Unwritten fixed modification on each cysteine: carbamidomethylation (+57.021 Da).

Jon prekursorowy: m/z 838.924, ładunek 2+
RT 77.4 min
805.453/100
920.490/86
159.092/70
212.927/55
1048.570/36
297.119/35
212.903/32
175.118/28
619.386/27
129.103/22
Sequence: QANEWKDGEALFLR
Estimated probability: 90%
Modifications: none | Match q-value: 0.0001 | Measured neutral mass: 1675.833 Da | Stretches of unproven order: Q1-W5, G8-E9, A10-L13
Peak assignments:
- y1 +R, 175.118
- y5, 619.386
- y7 +GE, 805.453
- y8 +D, 920.490
- y9 +K, 1048.570
- b3-NH3, 297.119
- imm. W, 159.092

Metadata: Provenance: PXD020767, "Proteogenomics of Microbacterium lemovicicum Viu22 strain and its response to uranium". The sample was prepared from Microbacterium sp. LEw-1055. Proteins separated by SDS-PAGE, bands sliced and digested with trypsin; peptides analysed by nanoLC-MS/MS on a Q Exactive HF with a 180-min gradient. Sample conditions: strain: Viu22. The digest was prepared with trypsin. Instrument used: Q Exactive HF.